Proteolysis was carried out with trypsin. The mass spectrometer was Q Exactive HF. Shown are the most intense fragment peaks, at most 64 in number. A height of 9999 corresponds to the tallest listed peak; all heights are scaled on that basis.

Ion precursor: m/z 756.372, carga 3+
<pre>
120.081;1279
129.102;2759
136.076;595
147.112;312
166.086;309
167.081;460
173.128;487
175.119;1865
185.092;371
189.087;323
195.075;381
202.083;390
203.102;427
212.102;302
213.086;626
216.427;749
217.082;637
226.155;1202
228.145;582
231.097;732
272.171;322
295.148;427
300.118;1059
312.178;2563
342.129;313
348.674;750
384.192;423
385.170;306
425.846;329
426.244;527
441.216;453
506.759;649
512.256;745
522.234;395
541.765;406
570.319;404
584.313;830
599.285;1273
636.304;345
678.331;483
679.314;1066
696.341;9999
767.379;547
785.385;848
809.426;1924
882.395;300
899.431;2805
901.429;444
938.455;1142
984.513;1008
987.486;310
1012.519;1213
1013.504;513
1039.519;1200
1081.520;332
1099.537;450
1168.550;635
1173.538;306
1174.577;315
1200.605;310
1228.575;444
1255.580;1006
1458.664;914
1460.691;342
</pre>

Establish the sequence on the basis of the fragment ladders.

A precursor at m/z 756.372 with charge 3+ means a neutral mass of 2266.094 Da.

In the y series, reading runs from the C-terminus and begins at water plus a proton (19.018):
y1 175.119: +156.101 = R
y2 312.178: +137.059 = H
y3 441.216: +129.038 = E
y4 512.256: +71.040 = A
y5 599.285: +87.029 = S
y6 696.341: +97.056 = P
y7 809.426: +113.085 = L/I
y8 938.455: +129.029 = E
y9 1039.519: +101.064 = T
y10 1168.550: +129.031 = E
y11 1255.580: +87.030 = S
How far from the last y ion to MH+? 1011.52 = residues not identified by this step

From a start of one proton (1.007), the b ions read from the N-terminal end:
b2 228.145: +227.138 = maybe A + R, or L/I + N, or Q + V; order not shown
b4 426.244: +198.099 = maybe P + T; order not shown
b6 584.313: +158.069 = maybe A + S, or G + T; order not shown
b8 785.385: +201.072 = maybe N + S; order not shown
b9 899.431: +114.046 = N
b10 1012.519: +113.088 = L/I
b11 1099.537: +87.018 = S
b12 1228.575: +129.038 = E
b14 1458.664: +230.089 = maybe E + T, or M + V; order not shown

These steps get as far as (227.138 Da)(198.099 Da)(158.069 Da)(201.072 Da)NLSETELPSAEHR, leaving the gaps open. Leu and Ile weigh the same, so both are written L.

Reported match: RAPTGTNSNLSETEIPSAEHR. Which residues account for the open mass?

Gap 227.138 -> RA (227.138)
Gap 198.099 -> PT (198.100)
Gap 158.069 -> GT (158.069)
Gap 201.072 -> NS (201.075)
Whole peptide: calculated 2266.094 Da, measured 2266.094.

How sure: 0.99
Peak identities:
internal PS-18 167.081
y1 175.119
internal PS 185.092
internal SE-28 189.087
internal NS 202.083
internal ET-28 203.102
internal ET-18 213.086
internal SE 217.082
b2 228.145
internal ET 231.097
y2-17 295.148
y2 312.178
y6(2+) 348.674
b8-18(2+) 384.192
internal PSAE 385.170
b4 426.244
y3 441.216
b10(2+) 506.759
y4 512.256
b11-17(2+) 541.765
b6 584.313
y5 599.285
y6-18 678.331
y6-17 679.314
y6 696.341
b8-18 767.379
b8 785.385
y7 809.426
b9-17 882.395
b9 899.431
y8 938.455
a10 984.513
b10 1012.519
y9 1039.519
b11-18 1081.520
b11 1099.537
y10 1168.550
b12 1228.575
y11 1255.580
b14 1458.664